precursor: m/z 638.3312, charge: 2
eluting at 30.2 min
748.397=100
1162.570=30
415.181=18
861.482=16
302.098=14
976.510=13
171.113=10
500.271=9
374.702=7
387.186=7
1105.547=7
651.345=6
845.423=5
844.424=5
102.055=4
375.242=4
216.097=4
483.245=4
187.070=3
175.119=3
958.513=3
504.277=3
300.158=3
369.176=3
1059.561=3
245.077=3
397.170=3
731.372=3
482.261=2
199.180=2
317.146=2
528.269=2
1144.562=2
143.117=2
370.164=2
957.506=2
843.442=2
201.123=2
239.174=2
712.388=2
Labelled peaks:
102.06 → immonium E
143.12 → a2+
171.11 → b2+
175.12 → y1+
187.07 → GE internal
201.12 → SL internal
245.08 → ED internal
300.16 → b3+
302.10 → GED internal
374.70 → y6++
387.19 → a4+
397.17 → b4-H2O+
415.18 → b4+
500.27 → a5+
504.28 → y4+
528.27 → b5+
651.35 → y5+
731.37 → y6-NH3+
748.40 → y6+
861.48 → y7+
976.51 → y8+
1105.55 → y9+
1144.56 → y10-H2O+
1162.57 → y10+
Putative IDs:
- IGEDLPFESLR (0.99)
Theoretical neutral mass: 1274.6507 Da; Precursor error: -2.2 ppm; Explained intensity: 86%; Cleavages seen: 8 of 10; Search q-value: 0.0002; Protein match: 4Fe-4S dicluster domain-containing protein (CPZ25_006590, A0A4P9C6H4); Taxon: Eubacterium maltosivorans; Residues whose order the peaks leave open: E8-L10

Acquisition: This one is from Eubacterium maltosivorans. Sample conditions: material: cells; medium: basal medium with 2.5 g/L peptone and 2.5 g/L yeast extract; time: late exponential phase. The sample was digested using trypsin. MS instrument: Orbitrap Exploris 480 | fragmentation: HCD.